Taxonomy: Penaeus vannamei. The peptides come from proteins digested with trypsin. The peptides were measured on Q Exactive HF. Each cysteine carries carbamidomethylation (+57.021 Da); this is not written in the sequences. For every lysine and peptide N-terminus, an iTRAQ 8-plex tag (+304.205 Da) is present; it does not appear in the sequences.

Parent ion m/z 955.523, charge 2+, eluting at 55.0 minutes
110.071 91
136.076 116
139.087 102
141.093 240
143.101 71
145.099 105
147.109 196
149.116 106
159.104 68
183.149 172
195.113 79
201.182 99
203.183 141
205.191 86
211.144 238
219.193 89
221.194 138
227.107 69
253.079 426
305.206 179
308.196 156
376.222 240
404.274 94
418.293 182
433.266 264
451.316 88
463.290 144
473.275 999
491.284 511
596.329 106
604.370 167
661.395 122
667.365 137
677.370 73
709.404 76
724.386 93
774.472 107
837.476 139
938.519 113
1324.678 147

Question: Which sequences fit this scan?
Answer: {"QYAGLTGSQNLPPLF": 0.99}

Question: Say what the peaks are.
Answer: {"imm. Y": 136.08, "int(LPP)": 308.20, "y(3)": 376.22, "b(1)": 433.27, "y(4)": 473.28, "b(2)": 596.33, "b(3)": 667.37, "b(4)": 724.39, "b(5)": 837.48, "b(6)": 938.52, "b(10)": 1324.68}

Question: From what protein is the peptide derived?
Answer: Glucosidase II subunit alpha (C7M84_001073, A0A3R7PRD0), residues 352 to 366.